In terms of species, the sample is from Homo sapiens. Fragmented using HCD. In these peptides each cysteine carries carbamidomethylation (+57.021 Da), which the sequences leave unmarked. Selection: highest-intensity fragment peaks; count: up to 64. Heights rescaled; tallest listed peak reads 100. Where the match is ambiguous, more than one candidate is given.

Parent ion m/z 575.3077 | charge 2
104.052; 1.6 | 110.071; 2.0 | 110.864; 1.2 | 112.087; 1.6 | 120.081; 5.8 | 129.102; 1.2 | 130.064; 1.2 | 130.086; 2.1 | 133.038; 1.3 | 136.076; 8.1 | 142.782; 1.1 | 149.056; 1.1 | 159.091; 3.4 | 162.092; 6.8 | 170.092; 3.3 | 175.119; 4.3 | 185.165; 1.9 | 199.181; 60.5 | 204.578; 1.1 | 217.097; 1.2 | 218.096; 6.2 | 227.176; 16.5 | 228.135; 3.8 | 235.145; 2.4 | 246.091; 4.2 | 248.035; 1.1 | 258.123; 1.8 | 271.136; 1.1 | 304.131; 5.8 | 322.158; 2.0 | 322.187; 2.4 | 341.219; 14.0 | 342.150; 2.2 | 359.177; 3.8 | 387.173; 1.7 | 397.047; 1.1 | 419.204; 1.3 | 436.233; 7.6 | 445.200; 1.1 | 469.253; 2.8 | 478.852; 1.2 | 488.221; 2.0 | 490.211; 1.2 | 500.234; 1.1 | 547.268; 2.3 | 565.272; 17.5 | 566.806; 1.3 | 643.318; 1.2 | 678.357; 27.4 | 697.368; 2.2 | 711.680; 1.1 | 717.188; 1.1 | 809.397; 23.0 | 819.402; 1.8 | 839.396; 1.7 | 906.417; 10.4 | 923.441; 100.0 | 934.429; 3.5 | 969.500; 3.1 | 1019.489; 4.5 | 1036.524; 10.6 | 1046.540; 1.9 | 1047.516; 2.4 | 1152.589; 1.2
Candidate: LINMLENFR
Estimated confidence: 0.99
Molecular formula: C51H84N14O14S
Calculated monoisotopic mass: 1148.6012 Da
Matched intensity: 79%
From protein: Cholesterol side-chain cleavage enzyme, mitochondrial (CYP11A1, P05108)
Position in protein: 476-484
Order not fixed by the main ion series: none
Fragment assignments:
y7+	923.441
a2+	199.181
y5+	678.357
y6+	809.397
y4+	565.272
b2+	227.176
b3+	341.219
y8+	1036.524
y7-NH3+	906.417
y3+	436.233
int(NM-CO)	218.096
immonium F	120.081
y8-NH3+	1019.489
y1+	175.119
int(NM)	246.091
int(IN)	228.135
int(INM)	359.177
y2+	322.187
int(NMLE)	488.221
immonium R-NH3	112.087
immonium M	104.052
y3-NH3+	419.204